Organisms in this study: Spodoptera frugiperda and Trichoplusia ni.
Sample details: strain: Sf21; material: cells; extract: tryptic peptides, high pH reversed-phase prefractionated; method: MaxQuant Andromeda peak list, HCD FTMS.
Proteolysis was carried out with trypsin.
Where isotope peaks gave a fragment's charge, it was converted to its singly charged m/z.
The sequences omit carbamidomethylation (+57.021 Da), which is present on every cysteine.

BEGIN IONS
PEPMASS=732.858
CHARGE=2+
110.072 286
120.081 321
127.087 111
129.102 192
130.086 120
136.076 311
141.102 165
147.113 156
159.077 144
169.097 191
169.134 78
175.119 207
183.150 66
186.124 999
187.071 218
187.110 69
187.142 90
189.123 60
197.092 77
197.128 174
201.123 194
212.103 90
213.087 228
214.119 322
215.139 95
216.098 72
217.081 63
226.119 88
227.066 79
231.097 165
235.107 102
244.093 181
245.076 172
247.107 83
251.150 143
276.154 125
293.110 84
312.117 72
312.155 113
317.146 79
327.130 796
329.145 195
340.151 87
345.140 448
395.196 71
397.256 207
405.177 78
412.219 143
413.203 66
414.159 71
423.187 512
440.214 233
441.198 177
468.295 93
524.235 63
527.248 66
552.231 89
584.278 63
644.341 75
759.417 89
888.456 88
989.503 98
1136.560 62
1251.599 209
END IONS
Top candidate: NVDFTETW[Trp->Kynurenin]AHLK
Est. probability: 0.85
Alternative assignments: anything else [0.15]
Cleavages seen: 8 of 11
Peaks accounted for: [(147.113, "y1"), (397.256, "y3"), (468.295, "y4"), (759.417, "y6"), (888.456, "y7"), (989.503, "y8"), (1251.599, "y10"), (214.119, "b2"), (329.145, "b3"), (129.102, "y1-H2O"), (130.086, "y1-NH3"), (197.092, "b2-NH3"), (312.117, "b3-NH3"), (186.124, "a2"), (110.072, "immonium H"), (120.081, "immonium F")]